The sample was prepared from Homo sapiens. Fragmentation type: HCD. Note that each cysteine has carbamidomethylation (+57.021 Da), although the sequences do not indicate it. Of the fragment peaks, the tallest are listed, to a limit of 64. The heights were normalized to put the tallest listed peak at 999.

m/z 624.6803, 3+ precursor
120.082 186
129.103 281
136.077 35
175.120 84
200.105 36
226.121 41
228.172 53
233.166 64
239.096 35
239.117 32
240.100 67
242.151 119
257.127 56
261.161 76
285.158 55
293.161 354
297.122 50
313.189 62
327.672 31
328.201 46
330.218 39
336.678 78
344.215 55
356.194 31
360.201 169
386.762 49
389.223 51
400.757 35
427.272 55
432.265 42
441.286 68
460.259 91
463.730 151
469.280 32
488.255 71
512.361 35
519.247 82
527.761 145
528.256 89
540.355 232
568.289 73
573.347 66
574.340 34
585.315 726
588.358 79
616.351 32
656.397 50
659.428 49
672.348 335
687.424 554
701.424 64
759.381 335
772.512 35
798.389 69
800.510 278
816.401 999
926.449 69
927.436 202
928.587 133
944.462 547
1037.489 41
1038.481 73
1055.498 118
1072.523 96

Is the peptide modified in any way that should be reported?
Modifications to report: none.

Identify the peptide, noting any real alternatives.
VKGAALFLQQGSSPQGQR (firm, 99%)

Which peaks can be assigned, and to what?
175.120 [y1 +R] | 360.201 [y3 +GQ] | 585.315 [y5 +PQ] | 293.161 [y5 2+] | 672.348 [y6 +S] | 336.678 [y6 2+] | 759.381 [y7 +S] | 816.401 [y8 +G] | 944.462 [y9 +Q] | 1072.523 [y10 +Q] | 228.172 [b2 +VK] | 427.272 [b5 +GAA] | 540.355 [b6 +L] | 687.424 [b7 +F] | 344.215 [b7 2+] | 800.510 [b8 +L] | 400.757 [b8 2+] | 568.289 [y5-NH3] | 327.672 [y6-H2O 2+] | 798.389 [y8-H2O] | 926.449 [y9-H2O] | 927.436 [y9-NH3] | 463.730 [y9-H2O 2+] | 1055.498 [y10-NH3] | 527.761 [y10-H2O 2+] | 528.256 [y10-NH3 2+] | 512.361 [a6] | 659.428 [a7] | 772.512 [a8] | 200.105 [int(GAA)] | 226.121 [int(PQ)] | 233.166 [int(LF-CO)] | 242.151 [int(LQ)] | 257.127 [int(QQ)] | 261.161 [int(LF)] | 313.189 [int(GAAL)] | 328.201 [int(KGAA)] | 389.223 [int(FLQ)] | 120.082 [F immonium]